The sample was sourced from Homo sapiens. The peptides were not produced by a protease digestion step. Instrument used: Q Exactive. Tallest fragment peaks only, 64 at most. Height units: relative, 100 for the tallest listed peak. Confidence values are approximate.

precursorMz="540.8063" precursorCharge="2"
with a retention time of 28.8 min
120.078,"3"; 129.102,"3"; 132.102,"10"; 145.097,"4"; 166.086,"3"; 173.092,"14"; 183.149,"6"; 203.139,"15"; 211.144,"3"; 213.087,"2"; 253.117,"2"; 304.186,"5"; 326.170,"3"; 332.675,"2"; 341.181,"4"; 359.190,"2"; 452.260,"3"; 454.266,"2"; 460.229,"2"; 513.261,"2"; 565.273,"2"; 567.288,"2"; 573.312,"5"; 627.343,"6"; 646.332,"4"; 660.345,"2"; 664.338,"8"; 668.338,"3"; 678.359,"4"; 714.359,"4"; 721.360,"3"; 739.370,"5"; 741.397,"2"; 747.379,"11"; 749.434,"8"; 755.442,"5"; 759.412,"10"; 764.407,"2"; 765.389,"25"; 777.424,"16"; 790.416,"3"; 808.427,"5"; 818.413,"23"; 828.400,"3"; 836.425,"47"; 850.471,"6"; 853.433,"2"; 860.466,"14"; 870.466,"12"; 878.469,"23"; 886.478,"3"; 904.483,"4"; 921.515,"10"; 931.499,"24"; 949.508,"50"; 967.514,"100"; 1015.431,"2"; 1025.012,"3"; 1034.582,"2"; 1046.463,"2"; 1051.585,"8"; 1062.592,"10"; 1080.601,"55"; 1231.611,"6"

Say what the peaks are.
* 132.102 = y1 +L
* 203.139 = y2 +A
* 304.186 = y3 +T
* 627.343 = y6 +HSV
* 755.442 = y7 +K
* 870.466 = y8 +D
* 967.514 = y9 +P
* 211.144 = b2 +LP
* 326.170 = b3 +D
* 454.266 = b4 +K
* 678.359 = b6 +HS
* 777.424 = b7 +V
* 878.469 = b8 +T
* 949.508 = b9 +A
* 853.433 = y8-NH3
* 573.312 = b5-H2O
* 660.345 = b6-H2O
* 759.412 = b7-H2O
* 860.466 = b8-H2O
* 931.499 = b9-H2O
* 183.149 = a2
* 749.434 = a7
* 850.471 = a8
* 921.515 = a9
* 1080.601 = parent
* 145.097 = internal TA-CO
* 173.092 = internal TA
* 213.087 = internal PD
* 341.181 = internal PDK
* 359.190 = internal SVTA
* 452.260 = internal KHSV
* 565.273 = internal PDKHS
* 664.338 = internal PDKHSV

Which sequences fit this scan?
LPDKHSVTAL (0.99)

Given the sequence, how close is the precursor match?
Calculation gives m/z 540.8060, hence an error of +0.5 ppm.

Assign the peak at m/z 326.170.
It is b3 at m/z 326.170: the first 3 residues (LPD), charge 1+.

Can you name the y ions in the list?
y1, y2, y3, y6, y7, y8 and y9.